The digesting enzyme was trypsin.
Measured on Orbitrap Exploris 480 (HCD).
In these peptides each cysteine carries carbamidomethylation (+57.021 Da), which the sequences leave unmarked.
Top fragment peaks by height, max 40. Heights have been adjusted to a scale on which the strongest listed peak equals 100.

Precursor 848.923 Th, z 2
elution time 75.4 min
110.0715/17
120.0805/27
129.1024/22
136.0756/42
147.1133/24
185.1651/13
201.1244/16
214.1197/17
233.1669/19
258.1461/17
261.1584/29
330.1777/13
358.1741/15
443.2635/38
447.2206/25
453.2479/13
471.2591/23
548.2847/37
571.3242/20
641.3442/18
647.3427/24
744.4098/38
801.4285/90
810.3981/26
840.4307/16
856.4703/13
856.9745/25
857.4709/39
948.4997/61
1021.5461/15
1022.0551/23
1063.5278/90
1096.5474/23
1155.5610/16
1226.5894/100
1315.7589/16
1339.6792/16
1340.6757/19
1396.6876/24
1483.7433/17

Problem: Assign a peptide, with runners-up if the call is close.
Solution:
1. GGVSGLYDFGPVGCALK: 99%

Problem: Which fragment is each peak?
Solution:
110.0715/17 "?"
120.0805/27 "Imm-F"
129.1024/22 "y1-18"
136.0756/42 "Imm-Y"
147.1133/24 "y1"
185.1651/13 "?"
201.1244/16 "?"
214.1197/17 "b3"
233.1669/19 "?"
258.1461/17 "int SGL"
261.1584/29 "?"
330.1777/13 "a5"
358.1741/15 "b5"
443.2635/38 "a6"
447.2206/25 "?"
453.2479/13 "b6-18"
471.2591/23 "b6"
548.2847/37 "y5"
571.3242/20 "?"
641.3442/18 "?"
647.3427/24 "?"
744.4098/38 "y7"
801.4285/90 "y8"
810.3981/26 "?"
840.4307/16 "?"
856.4703/13 "?"
856.9745/25 "?"
857.4709/39 "?"
948.4997/61 "y9"
1021.5461/15 "?"
1022.0551/23 "?"
1063.5278/90 "y10"
1096.5474/23 "?"
1155.5610/16 "?"
1226.5894/100 "y11"
1315.7589/16 "?"
1339.6792/16 "y12"
1340.6757/19 "y12 isotope"
1396.6876/24 "y13"
1483.7433/17 "y14"

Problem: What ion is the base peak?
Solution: It is y11 at m/z 1226.5894: the last 11 residues (YDFGPVGCALK), charge 1+.

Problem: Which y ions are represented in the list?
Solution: y1, y5, y7, y8, y9, y10, y11, y12, y13 and y14.